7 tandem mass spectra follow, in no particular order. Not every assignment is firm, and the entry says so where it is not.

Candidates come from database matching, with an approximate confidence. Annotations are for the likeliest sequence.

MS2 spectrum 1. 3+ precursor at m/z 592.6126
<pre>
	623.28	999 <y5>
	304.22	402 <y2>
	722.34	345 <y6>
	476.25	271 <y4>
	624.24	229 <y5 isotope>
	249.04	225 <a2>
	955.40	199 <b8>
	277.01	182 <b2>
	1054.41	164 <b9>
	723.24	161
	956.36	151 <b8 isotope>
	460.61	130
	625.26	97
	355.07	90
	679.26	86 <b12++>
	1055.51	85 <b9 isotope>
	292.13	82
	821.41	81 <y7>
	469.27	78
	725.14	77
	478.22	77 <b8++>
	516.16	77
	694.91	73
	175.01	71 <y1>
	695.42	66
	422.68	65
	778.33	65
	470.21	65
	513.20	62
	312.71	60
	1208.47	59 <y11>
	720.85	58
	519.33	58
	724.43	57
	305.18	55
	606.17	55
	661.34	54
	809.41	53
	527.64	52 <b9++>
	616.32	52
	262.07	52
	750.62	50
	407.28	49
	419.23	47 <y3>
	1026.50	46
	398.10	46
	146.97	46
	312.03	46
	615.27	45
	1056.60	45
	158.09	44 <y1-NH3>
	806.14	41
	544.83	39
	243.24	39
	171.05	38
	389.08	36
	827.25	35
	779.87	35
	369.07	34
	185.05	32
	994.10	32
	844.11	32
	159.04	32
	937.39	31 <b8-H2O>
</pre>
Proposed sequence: FEYKN[Deamidated]GSQVVFGDER
Confidence: 0.95
Precursor neutral mass: 1774.816 Da
Order not shown by the fragments: F1-E2, Y3-K4, N5-Q8

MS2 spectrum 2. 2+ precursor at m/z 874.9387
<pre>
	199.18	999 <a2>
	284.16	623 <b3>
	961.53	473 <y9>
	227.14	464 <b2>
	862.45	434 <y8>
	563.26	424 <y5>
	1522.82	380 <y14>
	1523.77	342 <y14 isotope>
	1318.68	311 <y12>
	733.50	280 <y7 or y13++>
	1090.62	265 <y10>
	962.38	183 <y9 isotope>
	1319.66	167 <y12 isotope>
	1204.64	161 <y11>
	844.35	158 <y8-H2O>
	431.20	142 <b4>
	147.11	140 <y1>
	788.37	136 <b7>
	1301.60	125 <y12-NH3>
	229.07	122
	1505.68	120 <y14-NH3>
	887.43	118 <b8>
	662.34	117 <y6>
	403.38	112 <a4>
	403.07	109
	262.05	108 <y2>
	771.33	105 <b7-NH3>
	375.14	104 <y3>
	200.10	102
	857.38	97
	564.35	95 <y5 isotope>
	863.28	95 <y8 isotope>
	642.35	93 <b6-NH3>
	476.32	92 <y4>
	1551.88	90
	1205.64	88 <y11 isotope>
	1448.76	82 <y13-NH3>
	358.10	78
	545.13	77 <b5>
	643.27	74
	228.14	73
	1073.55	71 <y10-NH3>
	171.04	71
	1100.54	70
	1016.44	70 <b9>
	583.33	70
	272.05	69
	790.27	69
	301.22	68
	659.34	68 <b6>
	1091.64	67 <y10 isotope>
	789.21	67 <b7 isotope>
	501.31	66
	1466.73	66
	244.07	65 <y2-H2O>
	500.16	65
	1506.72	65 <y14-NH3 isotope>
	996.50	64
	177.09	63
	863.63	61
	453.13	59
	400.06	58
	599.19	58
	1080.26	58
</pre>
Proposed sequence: [Delta:H(2)C(2)]-SLGFNNEVEAVSTLDK
Confidence: 0.80
Precursor neutral mass: 1747.863 Da

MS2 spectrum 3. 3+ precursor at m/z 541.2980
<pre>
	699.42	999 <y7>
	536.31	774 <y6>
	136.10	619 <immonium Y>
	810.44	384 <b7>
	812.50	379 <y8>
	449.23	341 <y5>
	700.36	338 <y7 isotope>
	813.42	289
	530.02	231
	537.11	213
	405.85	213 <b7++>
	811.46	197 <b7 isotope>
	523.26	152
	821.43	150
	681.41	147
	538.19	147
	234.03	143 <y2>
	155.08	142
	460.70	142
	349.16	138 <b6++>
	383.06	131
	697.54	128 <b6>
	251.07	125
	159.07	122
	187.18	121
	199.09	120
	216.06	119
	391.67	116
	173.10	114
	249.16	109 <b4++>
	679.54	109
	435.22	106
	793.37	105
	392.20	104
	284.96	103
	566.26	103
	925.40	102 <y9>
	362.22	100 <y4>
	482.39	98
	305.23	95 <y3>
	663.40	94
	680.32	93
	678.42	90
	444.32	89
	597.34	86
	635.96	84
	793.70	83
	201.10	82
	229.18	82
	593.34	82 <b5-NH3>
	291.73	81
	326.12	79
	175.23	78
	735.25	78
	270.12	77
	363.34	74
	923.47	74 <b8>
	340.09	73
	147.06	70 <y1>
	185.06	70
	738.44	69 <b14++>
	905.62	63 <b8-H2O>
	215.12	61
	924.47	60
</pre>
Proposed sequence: [Delta:H(2)C(2)]-LKNDISLLYSSGASK
Confidence: 0.80
Precursor neutral mass: 1620.872 Da

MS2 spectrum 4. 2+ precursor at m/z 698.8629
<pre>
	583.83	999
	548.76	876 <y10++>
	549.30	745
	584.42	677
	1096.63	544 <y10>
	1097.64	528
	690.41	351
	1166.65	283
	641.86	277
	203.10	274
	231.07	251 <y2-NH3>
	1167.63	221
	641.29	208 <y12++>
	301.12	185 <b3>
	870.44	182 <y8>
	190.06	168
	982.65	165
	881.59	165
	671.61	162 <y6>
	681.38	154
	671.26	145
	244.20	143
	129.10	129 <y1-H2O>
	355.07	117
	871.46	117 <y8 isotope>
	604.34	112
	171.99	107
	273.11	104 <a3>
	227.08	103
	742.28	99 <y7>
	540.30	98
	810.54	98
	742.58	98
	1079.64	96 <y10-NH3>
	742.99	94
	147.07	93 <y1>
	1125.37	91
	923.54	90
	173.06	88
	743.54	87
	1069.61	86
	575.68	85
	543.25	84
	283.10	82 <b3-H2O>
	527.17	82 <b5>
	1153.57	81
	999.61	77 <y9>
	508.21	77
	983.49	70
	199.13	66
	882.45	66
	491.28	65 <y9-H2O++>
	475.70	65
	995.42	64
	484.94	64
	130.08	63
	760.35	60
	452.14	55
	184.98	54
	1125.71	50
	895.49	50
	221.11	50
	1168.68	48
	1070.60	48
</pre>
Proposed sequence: N[Deamidated]GQPEQAPLRGTK
Confidence: 0.90
Also possible: NGQ[Deamidated]PEQAPLRGTK, probability 0.05
Too few site-determining ions to place the modification firmly.
Precursor neutral mass: 1395.711 Da
Order not shown by the fragments: G2-Q3, P8-T12

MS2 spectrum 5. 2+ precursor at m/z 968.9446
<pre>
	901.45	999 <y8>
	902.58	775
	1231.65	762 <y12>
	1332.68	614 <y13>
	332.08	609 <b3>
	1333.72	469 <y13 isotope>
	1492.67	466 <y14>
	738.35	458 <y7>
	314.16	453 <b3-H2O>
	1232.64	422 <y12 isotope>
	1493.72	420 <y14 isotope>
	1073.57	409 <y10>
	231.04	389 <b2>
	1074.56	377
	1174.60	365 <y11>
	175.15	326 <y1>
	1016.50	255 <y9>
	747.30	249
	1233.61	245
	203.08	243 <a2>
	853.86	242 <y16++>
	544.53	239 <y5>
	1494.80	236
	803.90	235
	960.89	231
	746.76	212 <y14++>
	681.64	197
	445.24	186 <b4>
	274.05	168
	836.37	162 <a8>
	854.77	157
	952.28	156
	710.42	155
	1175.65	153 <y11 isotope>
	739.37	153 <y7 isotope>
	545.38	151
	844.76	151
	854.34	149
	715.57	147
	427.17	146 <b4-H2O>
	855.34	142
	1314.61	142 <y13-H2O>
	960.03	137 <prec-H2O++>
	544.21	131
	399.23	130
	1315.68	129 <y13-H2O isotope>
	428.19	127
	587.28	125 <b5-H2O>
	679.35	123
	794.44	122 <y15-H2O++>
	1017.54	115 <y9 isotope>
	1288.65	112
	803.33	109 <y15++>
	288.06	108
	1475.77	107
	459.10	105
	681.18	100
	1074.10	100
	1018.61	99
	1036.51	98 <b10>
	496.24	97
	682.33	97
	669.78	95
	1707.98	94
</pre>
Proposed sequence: TETLC[Carbamidomethyl]TGTGN[Deamidated]YGHGNVVR
Confidence: 0.90
Also possible: TETLC[Carbamidomethyl]TGTGNYGHGN[Deamidated]VVR, probability 0.05
Too few site-determining ions to place the modification firmly.
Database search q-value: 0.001
Precursor neutral mass: 1935.875 Da
Order not shown by the fragments: T1-E2, G12-H13, G14-V17

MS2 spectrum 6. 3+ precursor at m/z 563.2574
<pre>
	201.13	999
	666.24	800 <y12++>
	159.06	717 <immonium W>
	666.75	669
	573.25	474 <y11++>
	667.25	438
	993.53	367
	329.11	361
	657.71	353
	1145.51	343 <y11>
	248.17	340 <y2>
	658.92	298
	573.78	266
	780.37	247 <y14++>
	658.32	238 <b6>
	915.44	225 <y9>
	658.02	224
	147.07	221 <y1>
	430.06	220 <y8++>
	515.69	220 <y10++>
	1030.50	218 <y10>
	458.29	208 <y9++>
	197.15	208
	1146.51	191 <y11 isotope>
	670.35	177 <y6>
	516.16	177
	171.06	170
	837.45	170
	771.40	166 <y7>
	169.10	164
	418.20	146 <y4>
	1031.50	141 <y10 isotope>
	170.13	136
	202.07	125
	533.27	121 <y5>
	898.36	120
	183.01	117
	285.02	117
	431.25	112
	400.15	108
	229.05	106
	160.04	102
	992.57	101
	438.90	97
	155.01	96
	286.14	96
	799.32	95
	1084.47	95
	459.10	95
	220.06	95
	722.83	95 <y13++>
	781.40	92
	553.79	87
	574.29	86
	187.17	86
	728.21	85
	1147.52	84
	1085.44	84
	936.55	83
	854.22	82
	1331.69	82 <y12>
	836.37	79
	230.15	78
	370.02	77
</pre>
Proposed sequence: GAN[Deamidated]LWDDGSTHDAVTK
Confidence: 0.98
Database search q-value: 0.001
Precursor neutral mass: 1686.750 Da
Order not shown by the fragments: G1-A2, A13-V14

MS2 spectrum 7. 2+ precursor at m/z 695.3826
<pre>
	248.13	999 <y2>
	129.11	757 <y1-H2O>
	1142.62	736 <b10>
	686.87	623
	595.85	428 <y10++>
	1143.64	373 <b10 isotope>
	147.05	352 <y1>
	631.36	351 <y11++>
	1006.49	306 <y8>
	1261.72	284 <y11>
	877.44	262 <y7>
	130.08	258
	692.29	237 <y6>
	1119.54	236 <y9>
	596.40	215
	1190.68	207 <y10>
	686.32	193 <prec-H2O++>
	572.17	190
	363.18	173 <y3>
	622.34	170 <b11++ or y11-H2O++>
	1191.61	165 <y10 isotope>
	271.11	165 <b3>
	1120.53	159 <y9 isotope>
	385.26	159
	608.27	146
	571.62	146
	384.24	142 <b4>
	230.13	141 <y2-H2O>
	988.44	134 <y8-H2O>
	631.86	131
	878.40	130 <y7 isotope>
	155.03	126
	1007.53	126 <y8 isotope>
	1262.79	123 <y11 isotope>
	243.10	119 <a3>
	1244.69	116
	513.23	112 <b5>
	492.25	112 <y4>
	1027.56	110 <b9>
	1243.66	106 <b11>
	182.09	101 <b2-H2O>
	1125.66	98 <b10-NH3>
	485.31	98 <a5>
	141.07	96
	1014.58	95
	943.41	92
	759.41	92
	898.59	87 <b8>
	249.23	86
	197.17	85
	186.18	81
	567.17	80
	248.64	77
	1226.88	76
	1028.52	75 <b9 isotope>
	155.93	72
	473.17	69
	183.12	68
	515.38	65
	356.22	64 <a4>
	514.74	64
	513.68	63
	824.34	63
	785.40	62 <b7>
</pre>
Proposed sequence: KAALEK[Carbamidomethyl]SLEDTK
Confidence: 0.75
Precursor neutral mass: 1388.751 Da

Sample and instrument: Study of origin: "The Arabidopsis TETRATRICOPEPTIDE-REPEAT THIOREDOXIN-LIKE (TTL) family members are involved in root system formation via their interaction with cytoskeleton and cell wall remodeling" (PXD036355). The sample was taken from Arabidopsis thaliana. The study examines how TTL3 and related TTL family members in Arabidopsis control lateral root formation, brassinosteroid response and cell wall properties. For proteomics, TTL3-GFP complexes were immunoprecipitated from seedlings and compared with free GFP controls to identify interacting proteins. Proteins were cut into peptides with trypsin. Data acquired on Orbitrap Fusion. Expect fragment mass errors of up to 0.5 m/z.